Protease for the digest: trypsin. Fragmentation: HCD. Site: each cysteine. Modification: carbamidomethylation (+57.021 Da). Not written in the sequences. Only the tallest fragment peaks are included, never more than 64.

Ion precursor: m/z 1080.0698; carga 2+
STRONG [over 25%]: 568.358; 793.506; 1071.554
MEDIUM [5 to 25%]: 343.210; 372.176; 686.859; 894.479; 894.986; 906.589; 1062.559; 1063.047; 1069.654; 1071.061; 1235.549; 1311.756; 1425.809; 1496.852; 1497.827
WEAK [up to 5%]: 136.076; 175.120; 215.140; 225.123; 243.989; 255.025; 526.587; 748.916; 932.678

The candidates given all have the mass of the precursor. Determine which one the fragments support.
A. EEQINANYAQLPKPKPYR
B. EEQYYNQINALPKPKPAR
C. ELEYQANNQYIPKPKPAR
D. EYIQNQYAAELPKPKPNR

C fits best.

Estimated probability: 99%
Labelled peaks:
- 136.076: immonium Y
- 175.120: y1
- 215.140: a2
- 225.123: b2-H2O
- 343.210: y3
- 372.176: b3
- 568.358: y5
- 748.916: y13²⁺
- 793.506: y7
- 894.479: y15²⁺
- 906.589: y8
- 1069.654: y9
- 1071.061: p-H2O²⁺
- 1071.554: p-NH3²⁺
- 1311.756: y11
- 1425.809: y12